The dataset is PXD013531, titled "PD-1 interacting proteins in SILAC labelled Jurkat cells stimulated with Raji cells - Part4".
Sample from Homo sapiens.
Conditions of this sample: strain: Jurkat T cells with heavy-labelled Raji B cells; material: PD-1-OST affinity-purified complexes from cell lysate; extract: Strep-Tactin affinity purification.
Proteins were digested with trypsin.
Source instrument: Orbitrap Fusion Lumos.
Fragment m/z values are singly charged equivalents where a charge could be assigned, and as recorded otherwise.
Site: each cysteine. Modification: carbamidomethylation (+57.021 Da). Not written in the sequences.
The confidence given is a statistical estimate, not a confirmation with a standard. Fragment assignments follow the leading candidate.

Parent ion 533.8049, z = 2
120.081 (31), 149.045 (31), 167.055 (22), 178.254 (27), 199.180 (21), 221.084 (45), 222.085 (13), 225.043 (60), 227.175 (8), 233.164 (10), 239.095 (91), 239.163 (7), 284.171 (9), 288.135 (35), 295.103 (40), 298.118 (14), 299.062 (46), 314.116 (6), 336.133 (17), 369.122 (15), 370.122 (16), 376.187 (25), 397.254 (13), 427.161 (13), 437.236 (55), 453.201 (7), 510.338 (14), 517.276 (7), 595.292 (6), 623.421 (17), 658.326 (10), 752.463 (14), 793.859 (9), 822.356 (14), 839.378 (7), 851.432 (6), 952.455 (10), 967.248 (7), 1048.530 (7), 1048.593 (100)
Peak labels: 284.17 = y(2); 298.12 = b(2)-NH3; 397.25 = y(3); 427.16 = b(3)-NH3; 510.34 = y(4); 623.42 = y(5); 752.46 = y(6)
Possible identities:
#1 QWELLLEK(+8.01): 0.90
PTMs: a heavy SILAC label on K8
Formula: C44[13C]6H79N9[15N]2O14
Theoretical neutral mass: 1065.5950 Da
Share of listed intensity explained: 10%
Bonds covered: 5 of 7
Protein: Spectrin alpha chain, non-erythrocytic 1 (SPTAN1, Q13813)